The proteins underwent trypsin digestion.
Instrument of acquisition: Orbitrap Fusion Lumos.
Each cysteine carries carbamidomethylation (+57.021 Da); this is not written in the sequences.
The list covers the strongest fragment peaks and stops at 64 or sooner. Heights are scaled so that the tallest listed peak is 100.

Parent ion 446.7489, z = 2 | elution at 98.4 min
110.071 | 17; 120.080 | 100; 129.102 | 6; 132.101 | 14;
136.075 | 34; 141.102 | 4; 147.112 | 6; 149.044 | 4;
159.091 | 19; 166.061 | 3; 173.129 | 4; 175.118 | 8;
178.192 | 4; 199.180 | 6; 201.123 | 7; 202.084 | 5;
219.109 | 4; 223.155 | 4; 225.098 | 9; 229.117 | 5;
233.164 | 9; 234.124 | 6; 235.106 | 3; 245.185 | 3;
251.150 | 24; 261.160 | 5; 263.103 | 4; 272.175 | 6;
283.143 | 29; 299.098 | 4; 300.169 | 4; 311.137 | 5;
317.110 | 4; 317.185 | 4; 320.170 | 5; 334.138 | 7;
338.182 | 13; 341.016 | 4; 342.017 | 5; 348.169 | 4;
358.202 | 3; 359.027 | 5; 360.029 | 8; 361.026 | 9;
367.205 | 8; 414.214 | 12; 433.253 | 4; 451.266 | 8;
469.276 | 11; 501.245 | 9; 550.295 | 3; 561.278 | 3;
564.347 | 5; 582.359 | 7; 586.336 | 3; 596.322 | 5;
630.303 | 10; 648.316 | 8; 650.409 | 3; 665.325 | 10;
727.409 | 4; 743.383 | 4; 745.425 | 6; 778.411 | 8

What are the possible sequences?
FYLHSLL
Reliability: 98%

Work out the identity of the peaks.
- y1+ +L, 132.101
- y2+ +L, 245.185
- y4+ +HS, 469.276
- y5+ +L, 582.359
- y6+ +Y, 745.425
- b2+ +FY, 311.137
- b4+ +LH, 561.278
- b5+ +S, 648.316
- y4-H2O+, 451.266
- y5-H2O+, 564.347
- y6-H2O+, 727.409
- b5-H2O+, 630.303
- b6-H2O+, 743.383
- a2+, 283.143
- internal SL-CO, 173.129
- internal SL, 201.123
- internal LH-CO, 223.155
- internal HS, 225.098
- internal LH, 251.150
- internal LHS-H2O, 320.170
- internal LHS, 338.182
- internal YLH, 414.214
- internal YLHS, 501.245
- immonium H, 110.071
- immonium F, 120.080
- immonium Y, 136.075

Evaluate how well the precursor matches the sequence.
The calculated m/z comes out at 446.7500, for an error of -2.5 ppm.

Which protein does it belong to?
Zinc transporter ZIP12 (SLC39A12, Q504Y0), residues 142 to 148; it is shared, with other genes numbering 1.

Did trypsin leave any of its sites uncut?
No site was missed.

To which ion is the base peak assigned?
m/z 120.080 is labelled immonium F, which refers to the immonium ion of phenylalanine.